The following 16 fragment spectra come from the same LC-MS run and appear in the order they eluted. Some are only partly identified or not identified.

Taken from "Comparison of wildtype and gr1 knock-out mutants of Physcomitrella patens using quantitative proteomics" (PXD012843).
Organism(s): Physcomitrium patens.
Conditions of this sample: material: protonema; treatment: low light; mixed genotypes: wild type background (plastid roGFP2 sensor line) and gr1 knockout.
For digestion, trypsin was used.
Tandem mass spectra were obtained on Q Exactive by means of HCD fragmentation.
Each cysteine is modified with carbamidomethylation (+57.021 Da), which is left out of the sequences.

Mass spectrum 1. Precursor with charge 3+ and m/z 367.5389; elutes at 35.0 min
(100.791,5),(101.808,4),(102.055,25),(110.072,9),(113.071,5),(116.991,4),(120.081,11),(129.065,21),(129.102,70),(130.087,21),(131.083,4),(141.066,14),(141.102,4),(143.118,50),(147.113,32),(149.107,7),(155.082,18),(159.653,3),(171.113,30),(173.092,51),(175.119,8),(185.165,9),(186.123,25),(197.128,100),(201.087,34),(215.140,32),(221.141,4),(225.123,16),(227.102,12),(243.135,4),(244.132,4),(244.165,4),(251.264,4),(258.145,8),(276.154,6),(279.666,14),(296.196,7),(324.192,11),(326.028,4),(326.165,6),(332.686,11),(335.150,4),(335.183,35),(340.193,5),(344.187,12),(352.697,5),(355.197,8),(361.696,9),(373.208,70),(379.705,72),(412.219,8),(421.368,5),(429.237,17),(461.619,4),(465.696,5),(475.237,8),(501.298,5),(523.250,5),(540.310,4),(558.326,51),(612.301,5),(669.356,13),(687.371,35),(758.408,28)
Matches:
1. ELVAEGKPEK selected as M+1, confident, 99%
Stretches of unproven order: E1-L2
Peak labels:
379.705,y7^2
373.208,y3
129.102,y1-H2O
173.092,internal AE-CO
558.326,y5
143.118,internal VA-CO
335.183,y6-H2O^2
687.371,y6
201.087,internal AE
215.140,a2
147.113,y1
171.113,internal VA
758.408,y7
102.055,a1
186.123,internal GK
130.087,y1-NH3
429.237,y8^2
225.123,b2-H2O
279.666,y5^2
669.356,y6-H2O
344.187,y6^2
227.102,internal PE
324.192,b3-H2O
258.145,y2-H2O
412.219,internal EGKP
355.197,y3-H2O
276.154,y2
501.298,y4
540.310,y5-H2O
243.135,b2

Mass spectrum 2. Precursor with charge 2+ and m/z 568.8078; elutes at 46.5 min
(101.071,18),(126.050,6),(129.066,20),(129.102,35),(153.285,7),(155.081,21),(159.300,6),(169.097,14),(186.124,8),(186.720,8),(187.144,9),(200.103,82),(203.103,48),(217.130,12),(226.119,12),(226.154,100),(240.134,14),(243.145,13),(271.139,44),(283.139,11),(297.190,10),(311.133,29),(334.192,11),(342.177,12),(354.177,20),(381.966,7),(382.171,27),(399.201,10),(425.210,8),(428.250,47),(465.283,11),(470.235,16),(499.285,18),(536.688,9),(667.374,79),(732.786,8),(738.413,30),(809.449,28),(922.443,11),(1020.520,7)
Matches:
1. GAAQAAPAAPKPS, confident, 99%
Stretches of unproven order: G1-A2, P7-A8, P10-K11, P12-S13
Peak labels:
226.154,internal PK
200.103,b3
667.374,y7
203.103,y2
428.250,y4
271.139,internal AAQ
738.413,y8
311.133,b4-NH3
809.449,y9
382.171,b5-NH3
129.066,b2
101.071,a2
499.285,y5
470.235,b6
240.134,internal AAP
169.097,internal AP
342.177,internal AAQA
465.283,internal PAAPK
334.192,y7^2
399.201,b5
297.190,internal APK

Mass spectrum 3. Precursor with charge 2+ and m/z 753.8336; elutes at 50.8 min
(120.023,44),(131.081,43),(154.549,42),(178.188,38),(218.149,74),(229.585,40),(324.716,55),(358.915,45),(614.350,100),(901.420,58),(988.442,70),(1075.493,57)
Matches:
1. ASASDSSGDDPAEVAK, fairly confident, 90%
Stretches of unproven order: A1-D5, G8-D10, P11-V14, A15-K16
Peak labels:
614.350,y6
218.149,y2
988.442,y10
901.420,y9
1075.493,y11
131.081,a2

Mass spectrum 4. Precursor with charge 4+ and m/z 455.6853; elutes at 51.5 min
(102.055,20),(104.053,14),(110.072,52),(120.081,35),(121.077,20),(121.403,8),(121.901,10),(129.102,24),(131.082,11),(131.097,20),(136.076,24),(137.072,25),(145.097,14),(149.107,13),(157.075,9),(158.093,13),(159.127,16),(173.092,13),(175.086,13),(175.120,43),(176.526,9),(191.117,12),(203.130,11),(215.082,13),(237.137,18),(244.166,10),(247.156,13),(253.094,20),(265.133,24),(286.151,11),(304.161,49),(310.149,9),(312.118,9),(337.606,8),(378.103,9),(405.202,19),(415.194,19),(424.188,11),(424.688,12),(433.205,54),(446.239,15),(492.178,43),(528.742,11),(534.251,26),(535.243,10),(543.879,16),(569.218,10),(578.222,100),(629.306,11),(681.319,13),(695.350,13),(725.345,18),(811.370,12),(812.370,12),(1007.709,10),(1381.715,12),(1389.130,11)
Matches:
1. TAHDFESHDDMTEER, confident, 99%
Stretches of unproven order: T1-A2, D4-D10
Peak labels:
578.222,b10^2
433.205,y3
110.072,imm. H
304.161,y2
175.120,y1
120.081,imm. F
534.251,y4
253.094,internal HD
102.055,imm. E
415.194,y3-H2O
104.053,imm. M
145.097,a2
158.093,y1-NH3
173.092,b2
286.151,y2-H2O
569.218,b10-H2O^2
310.149,b3

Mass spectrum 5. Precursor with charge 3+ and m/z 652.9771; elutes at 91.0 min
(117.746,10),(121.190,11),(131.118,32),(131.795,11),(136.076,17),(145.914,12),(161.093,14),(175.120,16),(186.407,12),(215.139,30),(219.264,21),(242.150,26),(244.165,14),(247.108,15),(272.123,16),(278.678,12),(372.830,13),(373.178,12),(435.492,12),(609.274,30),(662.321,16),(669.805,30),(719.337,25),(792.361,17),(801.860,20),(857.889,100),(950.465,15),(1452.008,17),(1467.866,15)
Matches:
1. LQNYVTESEREEMTAR selected as M+1, fairly confident, 90%
Stretches of unproven order: L1-Q2, N3-Y4, T6-A15
Peak labels:
857.889,y14^2
669.805,y11^2
242.150,b2
719.337,y12^2
136.076,imm. Y
792.361,y13-NH3^2
175.120,y1

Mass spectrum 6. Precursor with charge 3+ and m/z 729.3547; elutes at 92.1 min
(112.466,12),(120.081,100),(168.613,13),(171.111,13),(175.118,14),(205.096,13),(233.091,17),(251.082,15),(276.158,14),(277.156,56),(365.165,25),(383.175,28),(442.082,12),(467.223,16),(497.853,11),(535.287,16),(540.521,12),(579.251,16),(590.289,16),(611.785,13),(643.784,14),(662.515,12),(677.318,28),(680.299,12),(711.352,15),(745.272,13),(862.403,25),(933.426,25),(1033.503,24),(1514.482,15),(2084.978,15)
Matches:
1. AVSGQKDEAFFAANASAQESR selected as M+2, fairly confident, 90%
Stretches of unproven order: A1-V2, S3-F10, F11-A12, N14-A15, A17-S20
Peak labels:
120.081,imm. F
277.156,b6-H2O^2
677.318,y6
933.426,y9
862.403,y8
1033.503,b10
467.223,y9^2
590.289,y5
175.118,y1
171.111,b2

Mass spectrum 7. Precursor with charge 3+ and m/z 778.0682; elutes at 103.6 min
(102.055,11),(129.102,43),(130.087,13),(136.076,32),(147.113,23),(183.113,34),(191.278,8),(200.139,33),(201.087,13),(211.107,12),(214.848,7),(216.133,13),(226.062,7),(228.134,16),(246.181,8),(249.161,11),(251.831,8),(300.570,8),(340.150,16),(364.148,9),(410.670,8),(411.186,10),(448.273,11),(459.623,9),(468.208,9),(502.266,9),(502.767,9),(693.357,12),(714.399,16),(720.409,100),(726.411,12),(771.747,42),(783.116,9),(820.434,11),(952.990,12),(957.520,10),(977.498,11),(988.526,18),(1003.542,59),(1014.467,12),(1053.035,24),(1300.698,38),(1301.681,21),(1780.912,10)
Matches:
1. QVEAGSSASSKPTVPDTEISITK, fairly confident, 90%
Stretches of unproven order: Q1-V2, G5-K11, P12-V14, P15-I19, S20-T22
Peak labels:
1003.542,y9
129.102,y1-H2O
1300.698,y12
200.139,a2
1053.035,y21^2
147.113,y1
988.526,y20^2
228.134,b2
340.150,b3-NH3
130.087,y1-NH3
952.990,y19^2
211.107,b2-NH3
1014.467,b11-H2O
102.055,imm. E
448.273,y4
411.186,b4-NH3
502.767,y9^2 M+1
468.208,b5-NH3
502.266,y9^2

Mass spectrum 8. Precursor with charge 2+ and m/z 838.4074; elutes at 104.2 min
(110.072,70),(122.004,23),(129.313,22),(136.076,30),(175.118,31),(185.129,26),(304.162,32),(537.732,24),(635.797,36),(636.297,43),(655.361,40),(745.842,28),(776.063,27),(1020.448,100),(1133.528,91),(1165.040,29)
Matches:
1. ALGYHLEETVEEER selected as M+1, fairly confident, 90%
Stretches of unproven order: A1-L2, G3-Y4, E7-E12
Peak labels:
1020.448,y8
1133.528,y9
110.072,imm. H
636.297,y10^2 M+1
655.361,b6
635.797,y10^2
304.162,y2
175.118,y1
136.076,imm. Y
745.842,y12^2
185.129,b2

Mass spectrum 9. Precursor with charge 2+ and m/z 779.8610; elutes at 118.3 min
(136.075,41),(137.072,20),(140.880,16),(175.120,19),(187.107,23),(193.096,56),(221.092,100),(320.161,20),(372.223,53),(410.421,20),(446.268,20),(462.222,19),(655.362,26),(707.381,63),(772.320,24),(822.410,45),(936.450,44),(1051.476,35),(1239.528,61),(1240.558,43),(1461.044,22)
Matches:
1. GYVSTDNN(deam)GGFASIR, confident, 99%
Stretches of unproven order: G1-Y2, S4-T5, G9-F11, A12-I14
Peak labels:
221.092,b2
707.381,y7
193.096,a2
822.410,y8
936.450,y9
136.075,imm. Y
1051.476,y10
187.107,internal VS
446.268,y4
320.161,b3
175.120,y1

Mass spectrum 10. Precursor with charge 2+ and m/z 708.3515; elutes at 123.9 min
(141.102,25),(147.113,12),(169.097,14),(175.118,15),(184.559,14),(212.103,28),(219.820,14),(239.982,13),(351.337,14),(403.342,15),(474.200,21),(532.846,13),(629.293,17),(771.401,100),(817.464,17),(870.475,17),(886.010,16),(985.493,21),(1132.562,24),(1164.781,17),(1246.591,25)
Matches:
1. APNFDVPEQELR selected as M+1, confident, 98%
Stretches of unproven order: A1-P2, P7-L11
Peak labels:
771.401,y6
212.103,internal PN
1246.591,y10
141.102,a2
1132.562,y9
985.493,y8
474.200,internal PNFD
870.475,y7
175.118,y1
169.097,b2

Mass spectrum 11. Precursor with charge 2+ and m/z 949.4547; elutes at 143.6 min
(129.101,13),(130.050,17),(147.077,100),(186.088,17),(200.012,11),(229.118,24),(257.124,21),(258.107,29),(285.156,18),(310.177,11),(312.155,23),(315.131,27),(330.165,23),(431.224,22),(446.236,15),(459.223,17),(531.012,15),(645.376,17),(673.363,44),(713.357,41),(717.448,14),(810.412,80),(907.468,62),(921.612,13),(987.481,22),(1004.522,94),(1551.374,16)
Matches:
1. DLTFENSSPPPPGGAVGQQ, fairly confident, 90%
Stretches of unproven order: D1-L2, F4-S8, P12-A15, V16-Q18
Peak labels:
147.077,y1
1004.522,y11
810.412,y9
907.468,y10
713.357,y8
258.107,y2-NH3
315.131,y3-NH3
229.118,b2
330.165,b3
312.155,b3-H2O
987.481,y11-NH3
431.224,y4
257.124,y2-H2O
285.156,internal VGQ
130.050,y1-NH3
459.223,b4-H2O
186.088,internal GQ

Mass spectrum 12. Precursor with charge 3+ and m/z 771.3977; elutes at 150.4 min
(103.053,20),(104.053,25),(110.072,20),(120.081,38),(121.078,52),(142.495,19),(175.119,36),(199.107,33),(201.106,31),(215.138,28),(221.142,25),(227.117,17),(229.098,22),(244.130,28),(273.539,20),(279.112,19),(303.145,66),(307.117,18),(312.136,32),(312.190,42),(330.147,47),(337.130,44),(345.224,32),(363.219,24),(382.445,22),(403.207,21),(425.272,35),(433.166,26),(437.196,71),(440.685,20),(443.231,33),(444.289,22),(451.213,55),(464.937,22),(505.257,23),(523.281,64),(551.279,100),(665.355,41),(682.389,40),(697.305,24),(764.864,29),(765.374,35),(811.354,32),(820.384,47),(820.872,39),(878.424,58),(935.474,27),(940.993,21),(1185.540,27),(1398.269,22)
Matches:
1. MPTLIVQTEIDDSADHTVGLR selected as M+1, confident, 99%
Stretches of unproven order: M1-P2, V6-Q7, T8-I10, D11-D15, H16-T17, G19-L20
Peak labels:
878.424,y16^2
330.147,b3
820.384,y15-NH3^2
312.190,internal PTL
682.389,y6
175.119,y1
765.374,precursor-NH3^3
425.272,internal PTLI
443.231,b4
345.224,y3
312.136,b3-H2O
201.106,a2
764.864,y14^2
1185.540,y11
104.053,imm. M
444.289,y4
229.098,b2
110.072,imm. H

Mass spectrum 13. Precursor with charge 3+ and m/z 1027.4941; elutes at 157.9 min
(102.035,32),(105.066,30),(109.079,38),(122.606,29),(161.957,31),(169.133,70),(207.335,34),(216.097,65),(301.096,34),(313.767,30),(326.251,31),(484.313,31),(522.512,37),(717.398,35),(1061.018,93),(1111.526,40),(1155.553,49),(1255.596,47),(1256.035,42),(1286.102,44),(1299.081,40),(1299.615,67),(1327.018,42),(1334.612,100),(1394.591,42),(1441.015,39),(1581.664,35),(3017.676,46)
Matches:
1. SQPVASNSSTPYPFNESEIDRELNELR selected as M+1, tentative, 60%
Peak labels:
1334.612,y23^2
1061.018,y17^2
216.097,b2
1255.596,y21^2
1111.526,y18^2

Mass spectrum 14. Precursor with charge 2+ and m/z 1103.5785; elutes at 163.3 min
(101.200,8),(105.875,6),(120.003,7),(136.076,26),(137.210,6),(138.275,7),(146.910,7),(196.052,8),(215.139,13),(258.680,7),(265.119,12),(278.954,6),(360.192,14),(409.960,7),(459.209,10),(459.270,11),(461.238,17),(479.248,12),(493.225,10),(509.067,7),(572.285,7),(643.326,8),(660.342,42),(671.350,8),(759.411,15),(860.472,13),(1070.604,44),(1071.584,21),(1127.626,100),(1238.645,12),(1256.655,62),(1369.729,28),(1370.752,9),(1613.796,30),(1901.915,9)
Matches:
1. LTYTLDEIEGPLTVSNGNLR selected as M+1, confident, 99%
Stretches of unproven order: L1-T2, Y3-T4, D6-E7, P11-L12, S15-N16, G17-R20
Peak labels:
1127.626,y11
1256.655,y12
1070.604,y10
660.342,y6
1613.796,y15
1369.729,y13
136.076,imm. Y
461.238,b4-H2O
759.411,y7
360.192,b3-H2O
860.472,y8
215.139,b2
479.248,b4
265.119,internal TY
1238.645,y12-H2O
459.270,y4
459.209,internal TLDE
493.225,internal YTLD
643.326,y6-NH3

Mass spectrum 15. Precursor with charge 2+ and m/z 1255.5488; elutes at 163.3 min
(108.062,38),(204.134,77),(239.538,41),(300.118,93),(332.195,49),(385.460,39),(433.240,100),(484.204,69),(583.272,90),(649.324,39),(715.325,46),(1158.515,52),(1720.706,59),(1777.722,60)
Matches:
1. MPSDTTVGGGDDAFNTFFSETGAGK selected as M+1, tentative, 60%
Peak labels:
433.240,y5
300.118,internal PSD
204.134,y2
332.195,y4
649.324,y7

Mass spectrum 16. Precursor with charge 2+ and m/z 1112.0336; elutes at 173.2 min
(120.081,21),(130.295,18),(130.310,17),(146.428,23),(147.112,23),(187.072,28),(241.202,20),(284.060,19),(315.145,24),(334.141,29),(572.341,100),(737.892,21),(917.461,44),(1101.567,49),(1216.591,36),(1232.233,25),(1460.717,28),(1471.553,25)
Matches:
1. VFEGEEAMLDAITEDPQSLK selected as M+1, fairly confident, 90%
Stretches of unproven order: V1-A7, M8-L9, A11-I12, T13-D15, P16-L19
Peak labels:
572.341,y5
1101.567,y10
917.461,y8
1216.591,y11
187.072,internal EG
1460.717,y13
147.112,y1
120.081,imm. F